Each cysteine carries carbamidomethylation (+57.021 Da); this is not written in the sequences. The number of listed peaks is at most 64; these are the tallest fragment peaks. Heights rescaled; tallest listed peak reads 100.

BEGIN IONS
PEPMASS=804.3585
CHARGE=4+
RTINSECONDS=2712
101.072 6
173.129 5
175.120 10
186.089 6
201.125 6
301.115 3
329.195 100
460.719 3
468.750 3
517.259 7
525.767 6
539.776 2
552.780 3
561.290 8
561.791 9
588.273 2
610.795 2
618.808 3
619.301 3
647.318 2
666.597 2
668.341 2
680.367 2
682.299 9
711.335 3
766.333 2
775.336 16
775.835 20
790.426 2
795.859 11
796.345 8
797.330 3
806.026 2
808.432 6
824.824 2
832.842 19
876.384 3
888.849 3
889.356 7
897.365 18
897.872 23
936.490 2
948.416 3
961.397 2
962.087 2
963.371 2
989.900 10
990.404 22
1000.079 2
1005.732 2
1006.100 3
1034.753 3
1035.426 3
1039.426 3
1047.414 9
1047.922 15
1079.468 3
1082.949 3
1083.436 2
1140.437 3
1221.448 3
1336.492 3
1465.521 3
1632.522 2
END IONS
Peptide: LSLQHTQQNADGQEDGESERN(+0.98)SNSSGDPGR
Confidence: 95%
Formula: C124H196N44O57; Theoretical neutral mass: 3213.3791 Da; Bonds covered: 16 of 29; Protein's organism: Homo sapiens; Observed mass: 3213.405 Da; Order not fixed by the main ion series: L1-S2, L3-T6, G16-E17, S18-N21, S22-S24, S25-D27, P28-G29
Peak annotations:
101.072 → imm(Q)
173.129 → a2
175.120 → y1
186.089 → NA internal
201.125 → b2
301.115 → NAD internal
329.195 → y3
468.750 → b8^2+
517.259 → b9-17^2+
525.767 → b9^2+
552.780 → b10-17^2+
561.290 → b10^2+
561.791 → b10^2+ M+1
588.273 → y6
618.808 → b11^2+
647.318 → b12^2+
680.367 → b6
682.299 → y13^2+
711.335 → b13^2+
766.333 → y15-18^2+
775.336 → y15^2+
775.835 → y15^2+ M+1
790.426 → b7-18
808.432 → b7
832.842 → y16^2+
876.384 → y9
888.849 → y17-17^2+
897.365 → y17^2+
897.872 → y17^2+ M+1
936.490 → b8
961.397 → y18^2+
989.900 → y19^2+
990.404 → y19^2+ M+1
1047.414 → y20^2+
1047.922 → y20^2+ M+1
1082.949 → y21^2+

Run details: Species sampled: Homo sapiens. Sample details: method: Q Exactive, LC-MS/MS. Enzyme used for proteolysis: trypsin. Which fragmentation method? HCD.